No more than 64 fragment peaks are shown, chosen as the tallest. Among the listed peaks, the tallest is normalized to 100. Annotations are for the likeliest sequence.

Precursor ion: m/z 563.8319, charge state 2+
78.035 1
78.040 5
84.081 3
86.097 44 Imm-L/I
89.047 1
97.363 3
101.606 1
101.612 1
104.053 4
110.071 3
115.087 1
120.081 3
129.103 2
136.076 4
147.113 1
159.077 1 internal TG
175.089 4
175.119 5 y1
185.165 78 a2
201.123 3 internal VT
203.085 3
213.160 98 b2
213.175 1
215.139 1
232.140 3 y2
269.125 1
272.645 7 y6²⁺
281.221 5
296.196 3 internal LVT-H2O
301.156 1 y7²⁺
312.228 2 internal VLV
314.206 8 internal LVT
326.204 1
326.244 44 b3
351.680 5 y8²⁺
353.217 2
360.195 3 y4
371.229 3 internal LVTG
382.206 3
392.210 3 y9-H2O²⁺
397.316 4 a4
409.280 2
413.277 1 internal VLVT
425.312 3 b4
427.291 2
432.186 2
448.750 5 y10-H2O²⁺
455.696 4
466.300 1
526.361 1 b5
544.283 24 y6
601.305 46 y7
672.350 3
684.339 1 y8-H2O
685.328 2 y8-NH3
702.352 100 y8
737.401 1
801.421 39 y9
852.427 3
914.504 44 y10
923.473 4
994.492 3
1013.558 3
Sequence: LVLVTGPSGAGR (99%)
Formula: C49H87N15O15
Error: -1.2 ppm
Matched intensity: 88%
Bond coverage: 8 of 11
From protein: Nucleotide-binding protein Pden_2850 (Pden_2850, A1B5Z0)
Residues: 18-29
Observed mass: 1125.649 Da

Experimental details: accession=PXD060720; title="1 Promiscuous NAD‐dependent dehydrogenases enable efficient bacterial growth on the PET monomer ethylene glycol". Taxon: Paracoccus denitrificans SD1. Recorded for this sample: material: cells. Proteins were proteolysed with trypsin. Mass spectrometer Orbitrap Exploris 480, fragmentation HCD.